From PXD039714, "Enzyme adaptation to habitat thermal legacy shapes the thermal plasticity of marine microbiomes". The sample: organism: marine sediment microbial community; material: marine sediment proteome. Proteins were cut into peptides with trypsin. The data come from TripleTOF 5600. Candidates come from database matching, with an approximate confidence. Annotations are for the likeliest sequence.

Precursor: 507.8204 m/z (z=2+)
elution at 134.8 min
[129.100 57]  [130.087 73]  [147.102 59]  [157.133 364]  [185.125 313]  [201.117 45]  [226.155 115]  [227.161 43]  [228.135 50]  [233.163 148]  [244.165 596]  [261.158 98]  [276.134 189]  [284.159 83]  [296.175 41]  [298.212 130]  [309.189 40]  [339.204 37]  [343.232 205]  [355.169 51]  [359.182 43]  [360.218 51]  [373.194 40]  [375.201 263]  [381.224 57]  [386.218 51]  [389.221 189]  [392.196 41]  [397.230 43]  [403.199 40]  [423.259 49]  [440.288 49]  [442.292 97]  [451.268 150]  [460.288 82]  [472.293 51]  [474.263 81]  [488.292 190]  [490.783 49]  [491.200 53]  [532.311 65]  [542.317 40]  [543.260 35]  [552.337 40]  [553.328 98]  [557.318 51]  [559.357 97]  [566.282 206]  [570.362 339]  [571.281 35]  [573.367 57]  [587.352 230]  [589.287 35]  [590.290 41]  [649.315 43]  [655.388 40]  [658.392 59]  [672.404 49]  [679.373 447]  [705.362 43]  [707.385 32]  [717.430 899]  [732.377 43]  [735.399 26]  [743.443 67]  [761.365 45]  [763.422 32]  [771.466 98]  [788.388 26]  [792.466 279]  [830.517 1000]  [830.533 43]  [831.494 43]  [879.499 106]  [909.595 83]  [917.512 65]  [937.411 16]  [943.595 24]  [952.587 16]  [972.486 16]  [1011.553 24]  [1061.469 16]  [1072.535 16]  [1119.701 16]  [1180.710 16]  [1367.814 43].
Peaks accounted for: [(244.165, "y2 +PK"), (343.232, "y3 +V"), (570.362, "y5 +QV"), (717.430, "y6 +F"), (830.517, "y7 +L"), (943.595, "y8 +L"), (472.293, "y8++"), (185.125, "b2 +AL"), (298.212, "b3 +L"), (672.404, "b6 +FQV"), (771.466, "b7 +V"), (130.087, "y1-NH3"), (226.155, "y2-H2O"), (553.328, "y5-NH3"), (655.388, "b6-NH3"), (157.133, "a2"), (228.135, "internal-QV"), (233.163, "internal-LF-CO"), (261.158, "internal-LF"), (276.134, "internal-FQ"), (375.201, "internal-FQV")]
Rank 1: ALLFQVVPK
Est. probability: 0.99
Elemental formula: C50H83N11O11 | Calculated mass: 1013.6274 Da | Precursor error: -1.1 ppm | Share of listed intensity explained: 54% | Bond coverage: 6 of 8 | Measured neutral mass: 1013.626 Da